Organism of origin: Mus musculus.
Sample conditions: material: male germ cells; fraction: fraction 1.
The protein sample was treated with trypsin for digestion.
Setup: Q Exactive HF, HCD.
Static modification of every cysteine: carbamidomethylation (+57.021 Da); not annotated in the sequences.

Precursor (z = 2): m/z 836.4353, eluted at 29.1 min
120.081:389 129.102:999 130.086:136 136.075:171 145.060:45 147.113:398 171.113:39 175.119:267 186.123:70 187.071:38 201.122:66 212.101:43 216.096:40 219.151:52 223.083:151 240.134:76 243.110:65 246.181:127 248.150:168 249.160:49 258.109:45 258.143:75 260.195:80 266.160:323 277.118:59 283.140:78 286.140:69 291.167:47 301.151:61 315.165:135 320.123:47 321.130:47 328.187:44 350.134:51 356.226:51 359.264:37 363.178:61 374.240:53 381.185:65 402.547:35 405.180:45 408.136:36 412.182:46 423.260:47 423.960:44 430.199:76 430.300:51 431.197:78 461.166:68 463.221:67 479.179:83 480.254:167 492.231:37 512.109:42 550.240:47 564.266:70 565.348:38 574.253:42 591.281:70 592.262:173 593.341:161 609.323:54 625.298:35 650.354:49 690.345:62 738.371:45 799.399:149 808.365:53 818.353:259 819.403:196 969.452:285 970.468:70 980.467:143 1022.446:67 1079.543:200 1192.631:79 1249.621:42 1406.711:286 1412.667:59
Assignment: HKDVIVNQEGEYIK (confidence 0.99)
Molecular formula: C74H118N20O24
Monoisotopic mass: 1670.8628 Da
Mass error: -4.0 ppm
Intensity explained: 47%
Protein's organism: Mus musculus
Measured neutral mass: 1670.856 Da
Order not shown by the fragments: H1-K2, N7-Q8, G10-E11
Explained peaks: 129.102 -> y1-H2O, 130.086 -> y1-NH3, 136.075 -> imm(Y), 147.113 -> y1, 248.150 -> b2-H2O, 260.195 -> y2, 266.160 -> b2, 328.187 -> int. DVI, 350.134 -> int. GEY, 363.178 -> b3-H2O, 381.185 -> b3, 423.260 -> y3, 463.221 -> b4-NH3, 479.179 -> int. EGEY, 480.254 -> b4, 565.348 -> a5, 593.341 -> b5, 609.323 -> y5, 738.371 -> y6, 980.467 -> y8, 1079.543 -> y9, 1192.631 -> y10, 1249.621 -> b11, 1406.711 -> y12, 1412.667 -> b12